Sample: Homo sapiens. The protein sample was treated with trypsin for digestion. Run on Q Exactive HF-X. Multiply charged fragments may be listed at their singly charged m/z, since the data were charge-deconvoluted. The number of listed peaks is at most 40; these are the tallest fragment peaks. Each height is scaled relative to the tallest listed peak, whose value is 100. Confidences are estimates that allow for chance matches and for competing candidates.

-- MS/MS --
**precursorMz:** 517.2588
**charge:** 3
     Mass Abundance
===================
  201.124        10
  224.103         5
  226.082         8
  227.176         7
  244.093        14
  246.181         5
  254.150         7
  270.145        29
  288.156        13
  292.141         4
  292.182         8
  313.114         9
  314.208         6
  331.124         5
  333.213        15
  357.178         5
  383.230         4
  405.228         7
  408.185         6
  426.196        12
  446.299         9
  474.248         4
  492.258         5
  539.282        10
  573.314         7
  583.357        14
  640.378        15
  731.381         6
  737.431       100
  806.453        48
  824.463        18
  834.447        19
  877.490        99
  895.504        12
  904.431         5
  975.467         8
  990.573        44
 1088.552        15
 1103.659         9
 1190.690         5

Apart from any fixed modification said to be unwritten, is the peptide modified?
Yes, record phosphorylation on S8.

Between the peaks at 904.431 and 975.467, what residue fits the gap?
For a gap of 71.036, the match is alanine (A), with residue mass 71.037.

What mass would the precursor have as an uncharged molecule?
Result 1548.755 Da; calc: (m/z − 1.00728) × 3.

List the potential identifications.
SSSSLLAS[+79.9663]PGHISVK
Estimated confidence: 0.99

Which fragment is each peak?
201.124  int SL
227.176  int LL
244.093  b3-H2O
246.181  y2
270.145  int SSL-H2O
288.156  int SSL
292.141  int PGH
292.182  y5^2
314.208  int SLL
331.124  b4-H2O
333.213  y3
405.228  int PGHI
446.299  y4
492.258  int PGHIS
583.357  y5
640.378  y6
737.431  y7
806.453  y8-H3PO4
877.490  y9-H3PO4
904.431  y8
975.467  y9
990.573  y10-H3PO4
1088.552  y10
1103.659  y11-H3PO4
1190.690  y12-H3PO4

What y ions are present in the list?
y2, y3, y4, y5, y6, y7, y8, y9 and y10.